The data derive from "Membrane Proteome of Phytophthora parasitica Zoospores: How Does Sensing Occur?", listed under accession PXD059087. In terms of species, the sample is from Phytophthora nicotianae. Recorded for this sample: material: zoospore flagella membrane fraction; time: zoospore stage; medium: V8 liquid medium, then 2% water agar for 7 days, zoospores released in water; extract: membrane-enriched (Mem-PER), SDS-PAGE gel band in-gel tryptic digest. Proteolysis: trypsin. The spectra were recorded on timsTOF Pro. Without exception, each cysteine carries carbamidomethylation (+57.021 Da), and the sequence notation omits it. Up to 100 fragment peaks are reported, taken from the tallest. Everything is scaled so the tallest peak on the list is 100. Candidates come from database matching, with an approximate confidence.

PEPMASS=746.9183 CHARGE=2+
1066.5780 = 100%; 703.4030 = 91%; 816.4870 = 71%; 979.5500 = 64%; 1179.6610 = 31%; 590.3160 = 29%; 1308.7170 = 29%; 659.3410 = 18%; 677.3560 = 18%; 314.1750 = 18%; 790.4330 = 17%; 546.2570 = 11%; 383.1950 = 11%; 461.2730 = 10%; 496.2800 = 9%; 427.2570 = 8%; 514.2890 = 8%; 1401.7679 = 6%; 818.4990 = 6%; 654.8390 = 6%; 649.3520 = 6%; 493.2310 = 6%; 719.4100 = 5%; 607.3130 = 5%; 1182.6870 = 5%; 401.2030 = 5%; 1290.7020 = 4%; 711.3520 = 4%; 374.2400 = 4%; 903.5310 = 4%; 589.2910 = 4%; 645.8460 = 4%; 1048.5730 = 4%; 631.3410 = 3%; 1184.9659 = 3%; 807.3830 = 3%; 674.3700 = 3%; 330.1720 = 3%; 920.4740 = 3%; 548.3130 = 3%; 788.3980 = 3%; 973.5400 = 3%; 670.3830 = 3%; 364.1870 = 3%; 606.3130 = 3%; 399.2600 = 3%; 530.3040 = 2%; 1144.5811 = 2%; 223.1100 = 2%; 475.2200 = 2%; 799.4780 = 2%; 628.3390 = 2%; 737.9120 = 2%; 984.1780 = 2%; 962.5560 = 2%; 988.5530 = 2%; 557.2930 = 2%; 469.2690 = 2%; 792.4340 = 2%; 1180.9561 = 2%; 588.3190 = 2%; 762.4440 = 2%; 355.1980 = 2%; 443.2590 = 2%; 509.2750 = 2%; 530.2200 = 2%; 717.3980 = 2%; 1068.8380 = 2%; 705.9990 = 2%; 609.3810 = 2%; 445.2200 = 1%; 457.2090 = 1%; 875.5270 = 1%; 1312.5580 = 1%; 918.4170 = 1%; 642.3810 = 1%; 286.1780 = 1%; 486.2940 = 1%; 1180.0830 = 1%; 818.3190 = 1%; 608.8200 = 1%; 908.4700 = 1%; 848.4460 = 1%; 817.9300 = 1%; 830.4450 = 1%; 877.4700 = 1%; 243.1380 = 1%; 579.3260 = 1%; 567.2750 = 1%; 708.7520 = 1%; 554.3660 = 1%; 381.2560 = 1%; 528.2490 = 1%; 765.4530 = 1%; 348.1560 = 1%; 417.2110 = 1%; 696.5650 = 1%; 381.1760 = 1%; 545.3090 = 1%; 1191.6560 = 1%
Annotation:
1066.5780,y9
703.4030,y6
816.4870,y7
979.5500,y8
1179.6610,y10
590.3160,y5
1308.7170,y11
659.3410,b6-18
677.3560,b6
314.1750,b3
790.4330,b7
461.2730,y4
496.2800,b5-18
427.2570,b4
514.2890,b5
493.2310,int. ELSY
1290.7020,y11-18
374.2400,y3
903.5310,b8
645.8460,y11-18^2
1048.5730,y9-18
364.1870,int. LSY
399.2600,a4
737.9120,p-18^2
762.4440,a7
443.2590,y4-18
875.5270,a8
286.1780,a3
486.2940,a5
Hits:
* AIELSYILESNIK, probability 99%
Modified residues: none
Molecular formula: C68H113N15O22
Error: +2.4 ppm
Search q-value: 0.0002
Source protein: ATP synthase subunit alpha (atp1, A0A222AK68)
Residues: 2-14
Observed mass: 1491.822 Da
Stretches of unproven order: A1-I2, N11-K13